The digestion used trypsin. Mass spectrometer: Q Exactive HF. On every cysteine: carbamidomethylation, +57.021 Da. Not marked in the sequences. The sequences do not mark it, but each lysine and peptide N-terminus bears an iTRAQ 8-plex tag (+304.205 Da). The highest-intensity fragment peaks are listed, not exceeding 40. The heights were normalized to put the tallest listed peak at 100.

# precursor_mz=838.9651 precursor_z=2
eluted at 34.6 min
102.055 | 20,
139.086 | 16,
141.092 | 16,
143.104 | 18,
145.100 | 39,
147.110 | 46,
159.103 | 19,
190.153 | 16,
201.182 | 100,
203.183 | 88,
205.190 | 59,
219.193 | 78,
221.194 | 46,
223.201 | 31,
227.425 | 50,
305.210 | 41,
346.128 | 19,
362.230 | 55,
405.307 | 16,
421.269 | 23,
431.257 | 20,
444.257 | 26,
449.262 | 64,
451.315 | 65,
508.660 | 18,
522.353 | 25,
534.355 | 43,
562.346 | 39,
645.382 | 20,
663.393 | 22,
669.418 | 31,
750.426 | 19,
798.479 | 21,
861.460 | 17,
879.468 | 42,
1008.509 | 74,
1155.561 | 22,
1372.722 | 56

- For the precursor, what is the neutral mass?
  Computed: 1675.916 Da. Method: (m/z − 1.00728) × 2.

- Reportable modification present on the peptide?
  No reportable modification.

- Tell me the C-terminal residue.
  It is lysine (K).

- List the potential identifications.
  GSLTSEEFAK
Chance of being right: 0.99

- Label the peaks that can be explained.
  {"102.055": "immonium E", "305.210": "whole tag", "362.230": "b(1)", "421.269": "a(2)", "431.257": "b(2)-H2O", "449.262": "b(2)", "451.315": "y(1)", "522.353": "y(2)", "534.355": "a(3)", "562.346": "b(3)", "645.382": "b(4)-H2O", "663.393": "b(4)", "669.418": "y(3)", "750.426": "b(5)", "861.460": "b(6)-H2O", "879.468": "b(6)", "1008.509": "b(7)", "1155.561": "b(8)"}

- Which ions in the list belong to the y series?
  y1, y2 and y3.

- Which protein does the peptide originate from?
  Vacuolar protein-sorting-associated protein 36 (VPS36, A0A452DUX5), residues 406 to 415.

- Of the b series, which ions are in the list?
  b1, b2, b3, b4, b5, b6, b7 and b8.

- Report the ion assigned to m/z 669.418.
  m/z 669.418 is labelled y(3), which refers to the last 3 residues (FAK), charge 1+.